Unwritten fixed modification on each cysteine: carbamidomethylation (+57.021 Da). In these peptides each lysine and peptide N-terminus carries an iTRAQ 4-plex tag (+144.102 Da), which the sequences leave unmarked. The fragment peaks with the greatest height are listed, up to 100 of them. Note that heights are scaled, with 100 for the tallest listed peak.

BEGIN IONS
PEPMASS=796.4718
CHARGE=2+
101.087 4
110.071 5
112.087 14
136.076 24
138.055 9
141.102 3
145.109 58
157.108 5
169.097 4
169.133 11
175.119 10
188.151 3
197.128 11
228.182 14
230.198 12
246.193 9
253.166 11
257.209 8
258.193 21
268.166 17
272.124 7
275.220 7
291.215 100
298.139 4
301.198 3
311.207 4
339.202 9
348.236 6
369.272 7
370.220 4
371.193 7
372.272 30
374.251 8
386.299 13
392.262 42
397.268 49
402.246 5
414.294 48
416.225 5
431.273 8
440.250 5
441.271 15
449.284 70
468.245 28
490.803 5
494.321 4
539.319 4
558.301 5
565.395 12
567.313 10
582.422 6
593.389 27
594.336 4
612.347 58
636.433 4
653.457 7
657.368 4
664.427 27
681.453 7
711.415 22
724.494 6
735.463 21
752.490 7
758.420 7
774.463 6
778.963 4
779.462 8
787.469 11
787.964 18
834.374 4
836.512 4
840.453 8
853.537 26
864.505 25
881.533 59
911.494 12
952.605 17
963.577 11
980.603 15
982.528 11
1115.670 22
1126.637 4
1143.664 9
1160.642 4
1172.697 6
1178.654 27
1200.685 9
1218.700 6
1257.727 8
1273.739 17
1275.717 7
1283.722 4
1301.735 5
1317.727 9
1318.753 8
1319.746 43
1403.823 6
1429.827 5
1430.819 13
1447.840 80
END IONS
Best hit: LRPVAAEVYGTK - firm
PTMs: only the fixed ones
Molecular formula: C67[13C]6H122N18[15N]2O19
Monoisotopic mass: 1590.9337 Da
Error: -2.9 ppm
Share of listed intensity explained: 73%
Bonds covered: 10 of 11
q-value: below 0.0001
Source protein: Lactotransferrin (Ltf, P08071)
Protein's organism: Mus musculus
Neutral mass: 1590.929 Da
Marked peaks: 291.215 y1 | 449.284 y3 | 881.533 b7 | 612.347 y4 | 145.109 intact tag | 397.268 b2-NH3 | 414.294 b2 | 392.262 y2 | 468.245 int PVAAE | 664.427 b5-NH3 | 593.389 b4-NH3 | 1178.654 y10 | 853.537 a7 | 864.505 b7-NH3 | 136.076 imm. Y | 711.415 y5 | 1115.670 a9 | 258.193 b1 | 735.463 b6-NH3 | 787.964 prec-NH3++ | 1273.739 a11 | 952.605 a8 | 268.166 int PVA | 441.271 b7++ | 980.603 b8 | 112.087 imm. R-NH3 | 386.299 a2 | 230.198 a1 | 911.494 y7 | 982.528 y8 | 169.133 int PV-CO | 787.469 prec-H2O++ | 963.577 b8-NH3 | 197.128 int PV | 567.313 int PVAAEV | 1200.685 b10 | 1143.664 b9 | 339.202 int PVAA | 1317.727 y11-NH3 | 431.273 y3-H2O | 840.453 y6 | 374.251 y2-H2O | 681.453 b5 | 371.193 int VAAE | 272.124 int AAE | 752.490 b6 | 653.457 a5 | 1172.697 a10 | 724.494 a6 | 1301.735 b11 | 490.803 b8++ | 1160.642 y10-H2O | 1283.722 b11-H2O | 1126.637 b9-NH3 | 594.336 y4-H2O | 494.321 b3-NH3

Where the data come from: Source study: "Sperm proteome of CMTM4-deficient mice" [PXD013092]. The specimen is from Mus musculus. Recorded for this sample: material: sperm; itraq mix: Cmtm4 knockout and wild type. The protease here was trypsin. Instrument = Q Exactive.